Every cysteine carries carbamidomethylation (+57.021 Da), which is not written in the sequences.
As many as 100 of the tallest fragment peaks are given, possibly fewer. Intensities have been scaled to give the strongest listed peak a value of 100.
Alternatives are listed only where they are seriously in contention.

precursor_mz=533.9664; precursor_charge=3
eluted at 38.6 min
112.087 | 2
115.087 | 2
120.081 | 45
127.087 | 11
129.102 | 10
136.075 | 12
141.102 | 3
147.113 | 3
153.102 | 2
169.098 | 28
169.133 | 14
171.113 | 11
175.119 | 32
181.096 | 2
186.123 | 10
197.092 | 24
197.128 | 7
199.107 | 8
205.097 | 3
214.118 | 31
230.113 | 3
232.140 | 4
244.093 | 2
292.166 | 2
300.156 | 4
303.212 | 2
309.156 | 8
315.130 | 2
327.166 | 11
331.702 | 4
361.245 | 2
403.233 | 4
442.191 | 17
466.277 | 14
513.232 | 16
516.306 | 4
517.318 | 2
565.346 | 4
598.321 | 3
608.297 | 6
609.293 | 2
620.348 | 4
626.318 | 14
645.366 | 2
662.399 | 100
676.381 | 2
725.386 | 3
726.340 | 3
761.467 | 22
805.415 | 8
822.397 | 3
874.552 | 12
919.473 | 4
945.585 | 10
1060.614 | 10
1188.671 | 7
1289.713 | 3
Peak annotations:
662.399: y5
175.119: y1
214.118: b2
197.092: b2-NH3
761.467: y6
442.191: int PTQD
513.232: int PTQDA
626.318: int PTQDAL
169.133: int VP-CO
466.277: y3
136.075: imm Y
874.552: y7
171.113: int PT-CO
327.166: int PTQ
945.585: y8
1060.614: y9
186.123: a2
309.156: int PTQ-H2O
199.107: int PT
1188.671: y10
197.128: int VP
565.346: y4
331.702: y5++
300.156: int DAL
1289.713: y11
230.113: int TQ
726.340: b7
822.397: b8-NH3
292.166: int YK
112.087: imm R-NH3
303.212: y2
315.130: int QDA
244.093: int QD
645.366: y11++
181.096: int PT-H2O
Candidate sequences:
1) VNPTQDALVPVYKR 99%
Mods: none | Monoisotopic mass: 1598.8780 Da | Precursor mass error: -0.4 ppm | Share of listed intensity explained: 73% | Bond coverage: 12 of 13 | Observed mass: 1598.877 Da | Residues whose order the peaks leave open: V1-N2

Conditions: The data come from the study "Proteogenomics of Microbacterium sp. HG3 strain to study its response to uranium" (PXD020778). Source species: Microbacterium sp. Recorded for this sample: strain: HG3. Cleavage enzyme: trypsin. Recorded on Q Exactive HF.